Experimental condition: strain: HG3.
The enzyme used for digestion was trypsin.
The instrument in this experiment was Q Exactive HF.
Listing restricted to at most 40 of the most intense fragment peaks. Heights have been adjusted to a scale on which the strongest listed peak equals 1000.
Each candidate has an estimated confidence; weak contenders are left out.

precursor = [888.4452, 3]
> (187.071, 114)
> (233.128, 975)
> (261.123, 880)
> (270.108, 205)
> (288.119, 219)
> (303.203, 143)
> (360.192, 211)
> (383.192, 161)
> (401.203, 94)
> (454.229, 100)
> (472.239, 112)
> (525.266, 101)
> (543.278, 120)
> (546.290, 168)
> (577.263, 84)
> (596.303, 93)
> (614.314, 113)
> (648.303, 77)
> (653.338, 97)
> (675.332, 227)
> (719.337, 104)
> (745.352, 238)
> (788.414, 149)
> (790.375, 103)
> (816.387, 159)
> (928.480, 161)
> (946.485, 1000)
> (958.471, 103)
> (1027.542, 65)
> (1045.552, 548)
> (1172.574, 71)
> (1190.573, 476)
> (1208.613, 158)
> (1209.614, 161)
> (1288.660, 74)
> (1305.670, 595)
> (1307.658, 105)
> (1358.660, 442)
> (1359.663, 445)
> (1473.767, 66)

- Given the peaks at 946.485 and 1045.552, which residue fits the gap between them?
  Delta = 99.067; match: valine (V) (residue mass 99.068).

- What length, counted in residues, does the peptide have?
  The peptide is 26 residues long.

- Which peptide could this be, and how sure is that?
  DATLAAAKGEFDPAPYVGTLENEGVK, secure

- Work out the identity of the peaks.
  187.07 = b2, 233.13 = internal PY-28, 261.12 = internal PY, 270.11 = b3-18, 288.12 = b3, 303.20 = y3, 360.19 = internal PYV, 383.19 = b4-18, 401.20 = b4, 454.23 = b5-18, 472.24 = b5, 525.27 = b6-18, 543.28 = b6, 546.29 = y5, 596.30 = b7-18, 614.31 = b7, 653.34 = y12^2, 675.33 = y6, 788.41 = y7, 928.48 = b10, 946.49 = y9, 1027.54 = y10-18, 1045.55 = y10, 1190.57 = b12, 1208.61 = y11, 1209.61 = y11 13C, 1305.67 = y12, 1358.66 = b14, 1359.66 = b14 13C, 1473.77 = y14

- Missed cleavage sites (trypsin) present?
  Missed cleavages: 1; C-terminal to K8.

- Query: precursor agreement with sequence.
  The expected m/z is 888.4448, making the error +0.4 ppm.

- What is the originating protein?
  BMP family ABC transporter substrate-binding protein (F6W70_15140, A0AAD3X3H5, Microbacterium maritypicum), residues 306 to 331; the same sequence is also encoded elsewhere (other genes: 2).

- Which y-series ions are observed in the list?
  y3, y5, y6, y7, y9, y10, y11, y12 and y14.